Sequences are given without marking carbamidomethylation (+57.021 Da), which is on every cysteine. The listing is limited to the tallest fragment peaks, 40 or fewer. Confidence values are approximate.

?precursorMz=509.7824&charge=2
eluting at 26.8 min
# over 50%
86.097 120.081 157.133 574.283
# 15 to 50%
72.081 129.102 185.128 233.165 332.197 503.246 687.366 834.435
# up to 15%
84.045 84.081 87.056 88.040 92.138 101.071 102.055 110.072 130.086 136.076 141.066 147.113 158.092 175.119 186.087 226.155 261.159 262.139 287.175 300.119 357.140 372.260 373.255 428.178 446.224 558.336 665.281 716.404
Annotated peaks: 120.081 imm F, 86.097 imm L/I, 157.133 a(2), 574.283 y(6), 185.128 b(2), 233.165 int LF-CO, 503.246 y(5), 687.366 y(7), 129.102 y(1)-H2O, 834.435 y(8), 332.197 b(3), 446.224 y(4), 84.081 imm K-NH3, 88.040 imm D, 261.159 int LF, 147.113 y(1), 262.139 y(2), 130.086 y(1)-NH3, 300.119 int PSD, 357.140 int GPSD
Best hit: ALFIAGPSDK (99%)
Mass error: +0.7 ppm
Intensity explained: 80%
Backbone bonds with an ion: 7 of 9
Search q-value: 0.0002
Neutral mass: 1017.550 Da
Residues the ladder does not order: A1-L2, P7-S8

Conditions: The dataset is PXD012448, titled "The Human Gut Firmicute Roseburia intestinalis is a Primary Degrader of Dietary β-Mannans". The origin of the sample is Roseburia intestinalis L1-82. The sample: strain: L1-82; genome: PRJNA30005; medium: YCFA with 0.5% acetylated galactoglucomannan; time: mid-exponential phase. The digestion used trypsin. The measurements used Q Exactive as the mass spectrometer and HCD for fragmentation.